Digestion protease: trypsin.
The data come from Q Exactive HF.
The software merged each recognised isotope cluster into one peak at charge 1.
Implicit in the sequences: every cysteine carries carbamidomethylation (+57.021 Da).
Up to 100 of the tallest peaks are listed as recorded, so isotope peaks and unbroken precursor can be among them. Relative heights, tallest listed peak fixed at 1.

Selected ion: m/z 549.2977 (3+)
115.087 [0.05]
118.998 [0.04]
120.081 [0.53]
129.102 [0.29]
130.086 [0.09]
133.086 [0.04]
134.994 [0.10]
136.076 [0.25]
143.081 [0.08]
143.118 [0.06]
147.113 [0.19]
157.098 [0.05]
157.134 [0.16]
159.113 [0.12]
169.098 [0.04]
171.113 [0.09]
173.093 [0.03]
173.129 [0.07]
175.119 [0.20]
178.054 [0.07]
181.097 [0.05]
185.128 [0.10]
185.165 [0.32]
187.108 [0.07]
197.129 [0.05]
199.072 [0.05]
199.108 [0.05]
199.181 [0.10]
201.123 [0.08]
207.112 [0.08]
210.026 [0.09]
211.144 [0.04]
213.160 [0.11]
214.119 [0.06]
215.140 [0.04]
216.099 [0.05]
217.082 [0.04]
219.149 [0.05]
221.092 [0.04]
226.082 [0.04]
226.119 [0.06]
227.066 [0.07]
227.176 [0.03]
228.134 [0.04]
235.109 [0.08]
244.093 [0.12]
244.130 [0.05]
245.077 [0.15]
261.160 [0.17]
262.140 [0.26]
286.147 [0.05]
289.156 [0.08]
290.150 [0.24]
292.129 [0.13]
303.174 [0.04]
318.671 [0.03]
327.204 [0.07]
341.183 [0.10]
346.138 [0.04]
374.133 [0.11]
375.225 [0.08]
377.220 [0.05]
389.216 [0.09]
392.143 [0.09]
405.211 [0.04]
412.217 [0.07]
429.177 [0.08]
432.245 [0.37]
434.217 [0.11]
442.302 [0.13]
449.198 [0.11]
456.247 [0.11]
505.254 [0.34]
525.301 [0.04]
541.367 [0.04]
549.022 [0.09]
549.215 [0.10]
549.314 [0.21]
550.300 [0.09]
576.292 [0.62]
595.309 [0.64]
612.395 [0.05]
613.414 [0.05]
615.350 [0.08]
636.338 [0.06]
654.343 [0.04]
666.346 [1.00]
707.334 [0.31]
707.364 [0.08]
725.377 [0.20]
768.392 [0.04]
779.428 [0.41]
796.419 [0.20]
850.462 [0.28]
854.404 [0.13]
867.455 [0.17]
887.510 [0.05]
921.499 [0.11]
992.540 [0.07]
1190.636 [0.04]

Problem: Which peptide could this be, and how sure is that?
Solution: IVNEPTAAAIAYGLDK
Estimated confidence: confident

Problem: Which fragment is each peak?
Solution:
ion	m/z
AA-CO internal	115.09
y1-H2O	129.10
y1-NH3	130.09
Y immonium	136.08
AA internal	143.08
GL-CO internal	143.12
y1	147.11
AI-CO internal	157.13
GL internal	171.11
TA internal	173.09
PT-H2O internal	181.10
AI internal	185.13
a2	185.17
PT internal	199.11
AY-CO internal	207.11
b2	213.16
VN internal	214.12
NE-CO internal	216.10
YG internal	221.09
NE-H2O internal	226.08
AY internal	235.11
NE internal	244.09
y2-H2O	244.13
y2	262.14
y5-H2O++	289.16
AYG internal	292.13
b3	327.20
PTAA internal	341.18
y3	375.23
IAYG internal	405.21
PTAAA internal	412.22
y4	432.25
b4	456.25
PTAAAI internal	525.30
y5	595.31
b6-H2O	636.34
b6	654.34
y6	666.35
b7-H2O	707.36
b7	725.38
y7	779.43
b8	796.42
y8	850.46
b9	867.46
y9	921.50
y10	992.54
y12	1190.64

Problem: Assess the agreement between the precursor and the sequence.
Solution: The computed m/z is 549.2980; the error is therefore -0.6 ppm.

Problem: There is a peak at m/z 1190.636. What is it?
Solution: The annotation at m/z 1190.636 is y12, which stands for the last 12 residues (PTAAAIAYGLDK), charge 1+.